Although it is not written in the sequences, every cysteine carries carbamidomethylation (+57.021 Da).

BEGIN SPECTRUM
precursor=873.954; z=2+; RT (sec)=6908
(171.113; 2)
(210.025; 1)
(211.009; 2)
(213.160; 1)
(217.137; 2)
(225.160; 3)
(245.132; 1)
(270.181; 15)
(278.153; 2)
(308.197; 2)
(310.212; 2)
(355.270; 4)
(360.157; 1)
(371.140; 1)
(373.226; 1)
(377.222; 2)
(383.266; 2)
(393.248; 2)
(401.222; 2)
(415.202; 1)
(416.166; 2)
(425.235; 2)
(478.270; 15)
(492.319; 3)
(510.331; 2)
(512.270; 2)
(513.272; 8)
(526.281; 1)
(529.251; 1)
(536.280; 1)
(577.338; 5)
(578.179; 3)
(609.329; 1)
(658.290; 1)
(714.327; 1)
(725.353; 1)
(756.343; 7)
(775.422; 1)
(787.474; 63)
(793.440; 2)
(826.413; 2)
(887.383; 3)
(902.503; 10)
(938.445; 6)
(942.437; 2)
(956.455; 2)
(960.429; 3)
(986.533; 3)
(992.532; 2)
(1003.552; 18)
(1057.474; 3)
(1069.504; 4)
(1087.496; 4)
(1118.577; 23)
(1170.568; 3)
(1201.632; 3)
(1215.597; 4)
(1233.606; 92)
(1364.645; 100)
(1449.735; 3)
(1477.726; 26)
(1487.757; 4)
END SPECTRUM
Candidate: IGVLMDDTDPLVTVMK - 99%
Modified residues: none; Elemental formula: C76H131N17O25S2; Theoretical neutral mass: 1745.8943 Da; Backbone bonds with an ion: 12 of 15; Taxon: Homo sapiens; Order not fixed by the main ion series: I1-G2, P10-L11, M15-K16
Ion assignments:
y12+ 1364.645
y11+ 1233.606
y7+ 787.474
y13+ 1477.726
y10+ 1118.577
y9+ 1003.552
y4+ 478.270
b3+ 270.181
y8+ 902.503
y5+ 577.338
y11-H2O+ 1215.597
a4+ 355.270
b11+ 1170.568
b9+ 960.429
y2+ 278.153
b4+ 383.266
y3+ 377.222
internal GVLM 401.222
b2+ 171.113
internal PLVTV 510.331
internal LM-CO 217.137
internal PLV 310.212
internal LMD 360.157
internal VL 213.160
internal LM 245.132

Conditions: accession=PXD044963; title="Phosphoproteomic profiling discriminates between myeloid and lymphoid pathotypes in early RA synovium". Derived from Homo sapiens. Sample conditions: material: synovial tissue biopsy; clinical group: rheumatoid arthritis, lymphoid pathotype; treatment: none (treatment-naive); extract: total proteome. enzyme=trypsin. Which instrument? Q Exactive.